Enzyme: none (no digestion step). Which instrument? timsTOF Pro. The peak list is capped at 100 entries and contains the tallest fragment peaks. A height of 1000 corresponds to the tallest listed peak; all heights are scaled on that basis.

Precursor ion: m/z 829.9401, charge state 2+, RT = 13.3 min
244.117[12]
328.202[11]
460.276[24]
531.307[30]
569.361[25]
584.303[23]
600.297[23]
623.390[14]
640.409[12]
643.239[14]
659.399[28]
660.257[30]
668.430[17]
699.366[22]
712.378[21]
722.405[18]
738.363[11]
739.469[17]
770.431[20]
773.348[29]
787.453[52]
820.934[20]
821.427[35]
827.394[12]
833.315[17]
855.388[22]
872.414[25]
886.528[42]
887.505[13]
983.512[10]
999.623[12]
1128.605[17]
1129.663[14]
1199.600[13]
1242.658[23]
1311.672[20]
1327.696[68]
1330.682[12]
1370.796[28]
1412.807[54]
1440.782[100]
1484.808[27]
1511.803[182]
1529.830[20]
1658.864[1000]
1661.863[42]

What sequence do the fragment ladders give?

Precursor m/z 829.9401 at 2+ works out to 1657.866 Da neutral mass.

Take water plus a proton (19.018) as the start and read the y series from the C-terminus:
y ion 460.276: +441.258 = residues not identified by this step
y ion 531.307: +71.031 = A
y ion 659.399: +128.092 = K
y ion 787.453: +128.054 = Q
y ion 886.528: +99.075 = V
y ion 999.623: +113.095 = L/I
y ion 1370.796: +371.173 = residues not identified by this step
Gap from the last y ion to MH+: 288.08 = residues not identified by this step

b series, read from the N-terminus, starting from a proton (1.007):
b ion 660.257: +659.250 = residues not identified by this step
b ion 773.348: +113.091 = L/I
b ion 872.414: +99.066 = V
b ion 1199.600: +327.186 = residues not identified by this step
b ion 1327.696: +128.096 = K
b ion 1440.782: +113.086 = L/I
b ion 1511.803: +71.021 = A
Interval from the last b ion to the full peptide (MH+ less H2O): 129.06 = E

What the steps support is (288.08 Da)(371.173 Da)LVQKAKLAE; they leave the rest open. I and L are not distinguished.

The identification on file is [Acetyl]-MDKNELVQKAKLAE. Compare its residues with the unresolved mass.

288.08 Da is [Acetyl]-MD, whose residues add up to 288.078.
371.173 Da is KNE, whose residues add up to 371.180.
Whole peptide: calculated 1657.871 Da, measured 1657.866.

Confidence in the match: near certain, 99%
Fragment assignments:
460.28 → y4
531.31 → y5
600.30 → b10^2
643.24 → b5-NH3
659.40 → y6
660.26 → b5
712.38 → b12-NH3^2
770.43 → y7-NH3
773.35 → b6
787.45 → y7
820.93 → p-H2O^2
821.43 → p-NH3^2
855.39 → b7-NH3
872.41 → b7
886.53 → y8
999.62 → y9
1199.60 → b10
1327.70 → b11
1370.80 → y12
1440.78 → b12
1511.80 → b13
1658.86 → p